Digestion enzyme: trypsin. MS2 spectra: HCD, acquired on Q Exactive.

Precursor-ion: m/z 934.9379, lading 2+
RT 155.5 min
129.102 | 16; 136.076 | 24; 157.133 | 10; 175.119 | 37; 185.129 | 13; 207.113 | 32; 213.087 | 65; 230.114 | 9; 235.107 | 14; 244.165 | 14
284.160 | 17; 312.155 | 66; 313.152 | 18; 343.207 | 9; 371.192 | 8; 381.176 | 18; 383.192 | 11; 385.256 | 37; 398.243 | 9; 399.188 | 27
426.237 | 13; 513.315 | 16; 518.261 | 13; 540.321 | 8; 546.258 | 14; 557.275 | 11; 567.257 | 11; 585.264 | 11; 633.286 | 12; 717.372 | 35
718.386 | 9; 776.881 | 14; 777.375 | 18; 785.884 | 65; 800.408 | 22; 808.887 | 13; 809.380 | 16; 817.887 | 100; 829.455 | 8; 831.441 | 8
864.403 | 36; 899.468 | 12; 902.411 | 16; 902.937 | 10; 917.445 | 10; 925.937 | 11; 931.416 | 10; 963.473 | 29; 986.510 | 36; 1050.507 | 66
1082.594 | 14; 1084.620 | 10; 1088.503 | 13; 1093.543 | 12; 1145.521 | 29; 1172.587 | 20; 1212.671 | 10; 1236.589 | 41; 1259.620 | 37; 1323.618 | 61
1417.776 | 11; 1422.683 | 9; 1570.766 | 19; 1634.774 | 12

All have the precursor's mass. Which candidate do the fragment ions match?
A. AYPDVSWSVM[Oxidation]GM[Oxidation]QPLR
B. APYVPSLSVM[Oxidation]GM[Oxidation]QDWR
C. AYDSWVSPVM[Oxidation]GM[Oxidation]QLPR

A, i.e. AYPDVSWSVM[Oxidation]GM[Oxidation]QPLR.

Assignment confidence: 0.99
Explained peaks: 136.076 (imm. Y), 175.119 (y1+), 207.113 (a2+), 213.087 (internal-PD), 235.107 (b2+), 312.155 (internal-PDV), 385.256 (y3+), 399.188 (internal-PDVS), 513.315 (y4+), 518.261 (a5+), 546.258 (b5+), 585.264 (internal-PDVSW), 633.286 (b6+), 717.372 (y6+), 785.884 (y14-CH4SO++), 800.408 (y7-CH4SO+), 808.887 (y14-H2O++), 809.380 (y14-NH3++), 817.887 (y14++), 864.403 (y7+), 902.937 (p-CH4SO++), 925.937 (p-H2O++), 963.473 (y8+), 986.510 (y9-CH4SO+), 1050.507 (y9+), 1088.503 (b10-CH4SO+), 1145.521 (b11-CH4SO+), 1172.587 (y10-CH4SO+), 1236.589 (y10+), 1259.620 (y11-CH4SO+), 1323.618 (y11+), 1422.683 (y12+), 1570.766 (y14-CH4SO+), 1634.774 (y14+)